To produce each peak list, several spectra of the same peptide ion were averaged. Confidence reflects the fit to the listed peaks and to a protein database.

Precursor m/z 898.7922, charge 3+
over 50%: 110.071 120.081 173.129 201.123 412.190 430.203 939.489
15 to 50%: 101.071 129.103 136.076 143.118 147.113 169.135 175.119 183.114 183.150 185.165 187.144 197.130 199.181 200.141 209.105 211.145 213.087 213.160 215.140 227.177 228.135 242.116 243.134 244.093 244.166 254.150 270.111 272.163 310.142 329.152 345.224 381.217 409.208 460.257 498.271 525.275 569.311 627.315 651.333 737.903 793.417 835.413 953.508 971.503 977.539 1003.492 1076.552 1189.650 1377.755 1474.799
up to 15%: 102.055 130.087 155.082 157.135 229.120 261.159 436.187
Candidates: {"SIASTALNEEGFPPDVIEAALAHVDK": 0.90}
Modified residues: none | Explained intensity: 40% | Stretches of unproven order: S1-I2, S4-F12, P14-I17, E18-L21, H23-D25
Matched peaks:
y1+ +K	147.113
y4+ +HVD	498.271
y5+ +A	569.311
y9+	953.508
y13+	1377.755
y14+ +P	1474.799
y14++	737.903
b2+ +SI	201.123
b3+ +A	272.163
y1-H2O+	129.103
y1-NH3+	130.087
y10-NH3++	525.275
b2-H2O+	183.114
b3-H2O+	254.150
a2+	173.129
a3+	244.166
internal PPD	310.142
internal PPDV	409.208
internal PPDVIE	651.333
imm(E)	102.055
imm(H)	110.071
imm(F)	120.081

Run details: The sample comes from Escherichia coli. Fragmentation used: HCD.